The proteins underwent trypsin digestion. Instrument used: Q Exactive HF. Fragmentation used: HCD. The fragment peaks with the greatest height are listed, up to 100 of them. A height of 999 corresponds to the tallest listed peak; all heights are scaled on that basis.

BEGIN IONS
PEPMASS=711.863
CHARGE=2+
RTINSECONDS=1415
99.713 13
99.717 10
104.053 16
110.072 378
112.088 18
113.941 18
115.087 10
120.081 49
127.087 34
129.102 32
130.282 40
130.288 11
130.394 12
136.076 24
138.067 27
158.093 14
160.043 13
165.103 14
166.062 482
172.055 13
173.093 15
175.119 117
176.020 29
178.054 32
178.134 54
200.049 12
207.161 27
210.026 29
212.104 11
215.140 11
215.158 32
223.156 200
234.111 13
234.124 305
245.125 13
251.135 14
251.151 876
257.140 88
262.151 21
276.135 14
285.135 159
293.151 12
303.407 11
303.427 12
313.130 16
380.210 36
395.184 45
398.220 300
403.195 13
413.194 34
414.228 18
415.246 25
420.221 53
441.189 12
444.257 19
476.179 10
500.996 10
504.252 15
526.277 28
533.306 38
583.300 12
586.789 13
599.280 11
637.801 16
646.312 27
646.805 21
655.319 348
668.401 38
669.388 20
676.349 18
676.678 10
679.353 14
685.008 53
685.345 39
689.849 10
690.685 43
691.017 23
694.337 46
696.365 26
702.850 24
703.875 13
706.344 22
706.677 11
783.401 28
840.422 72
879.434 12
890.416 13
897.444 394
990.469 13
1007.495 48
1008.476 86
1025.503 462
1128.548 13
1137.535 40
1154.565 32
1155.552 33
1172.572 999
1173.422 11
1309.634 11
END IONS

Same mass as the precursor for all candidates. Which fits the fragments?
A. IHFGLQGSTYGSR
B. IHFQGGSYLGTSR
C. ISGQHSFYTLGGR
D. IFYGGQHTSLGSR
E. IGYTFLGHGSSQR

Best fit: B

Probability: 99%
Annotation:
ion	m/z
y1	175.119
y2	262.151
y4	420.221
y5	533.306
y6	696.365
y7	783.401
y8	840.422
y9	897.444
y10	1025.503
y11	1172.572
y11++	586.789
y12	1309.634
y12++	655.319
b2	251.151
b3	398.220
b4	526.277
b5	583.300
b8	890.416
y1-NH3	158.093
y2-NH3	245.125
y4-NH3	403.195
y9-H2O	879.434
y10-H2O	1007.495
y10-NH3	1008.476
y10-H2O++	504.252
y11-H2O	1154.565
y11-NH3	1155.552
y12-H2O++	646.312
y12-NH3++	646.805
b3-H2O	380.210
a2	223.156
p-H2O++	702.850
int HF-CO	257.140
int FQ	276.135
int HF	285.135
int HFQ	413.194
immonium H	110.072
immonium R-NH3	112.088
immonium F	120.081
immonium Y	136.076